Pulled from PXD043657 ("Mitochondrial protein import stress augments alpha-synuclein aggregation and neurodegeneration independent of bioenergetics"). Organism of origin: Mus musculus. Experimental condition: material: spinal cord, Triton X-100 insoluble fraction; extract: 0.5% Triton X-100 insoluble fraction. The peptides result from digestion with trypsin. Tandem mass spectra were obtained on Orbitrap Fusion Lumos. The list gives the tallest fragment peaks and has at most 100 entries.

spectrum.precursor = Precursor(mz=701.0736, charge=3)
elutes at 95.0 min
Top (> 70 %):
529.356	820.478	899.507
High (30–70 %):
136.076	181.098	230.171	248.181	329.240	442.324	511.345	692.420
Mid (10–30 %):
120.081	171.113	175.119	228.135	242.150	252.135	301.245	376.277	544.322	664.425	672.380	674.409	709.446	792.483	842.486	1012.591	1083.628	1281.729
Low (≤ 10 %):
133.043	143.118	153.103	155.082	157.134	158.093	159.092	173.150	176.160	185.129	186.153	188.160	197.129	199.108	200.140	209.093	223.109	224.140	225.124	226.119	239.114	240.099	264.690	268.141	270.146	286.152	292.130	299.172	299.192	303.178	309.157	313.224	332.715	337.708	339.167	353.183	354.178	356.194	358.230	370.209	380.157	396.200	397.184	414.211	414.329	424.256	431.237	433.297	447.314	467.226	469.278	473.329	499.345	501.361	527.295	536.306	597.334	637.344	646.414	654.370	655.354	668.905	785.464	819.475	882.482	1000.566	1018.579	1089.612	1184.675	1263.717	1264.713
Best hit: [+229.1629]-VISYQPTALGGLQLQQR
Assignment confidence: confident
Formula: C91[13C]4H158N25[15N]O27 | Monoisotopic mass: 2100.1894 Da | Matched intensity: 79% | Bonds covered: 16 of 16 | Measured neutral mass: 2100.199 Da | Peptide ends: one end was not made by the enzyme | Stretches of unproven order: none
Fragment assignments: 175.119 y1, 303.178 y2, 431.237 y3, 544.322 y4, 672.380 y5, 785.464 y6, 842.486 y7, 899.507 y8, 1012.591 y9, 1083.628 y10, 1184.675 y11, 1281.729 y12, 329.240 b1, 442.324 b2, 529.356 b3, 692.420 b4, 820.478 b5, 1018.579 b7, 1089.612 b8, 158.093 y1-NH3, 286.152 y2-NH3, 414.211 y3-NH3, 527.295 y4-NH3, 655.354 y5-NH3, 882.482 y8-NH3, 1263.717 y12-H2O, 1264.713 y12-NH3, 511.345 b3-H2O, 674.409 b4-H2O, 1000.566 b7-H2O, 301.245 a1, 414.329 a2, 501.361 a3, 664.425 a4, 792.483 a5, 143.118 internal-LG-CO, 157.134 internal-AL-CO, 171.113 internal-LG, 181.098 internal-PT-H2O, 185.129 internal-AL, 199.108 internal-PT, 226.119 internal-QP, 228.135 internal-LGG, 242.150 internal-LQ, 252.135 internal-PTA-H2O, 270.146 internal-PTA, 292.130 internal-YQ, 299.172 internal-GLQ, 356.194 internal-GGLQ, 370.209 internal-QLQ, 136.076 imm. Y, 230.171 cleaved tag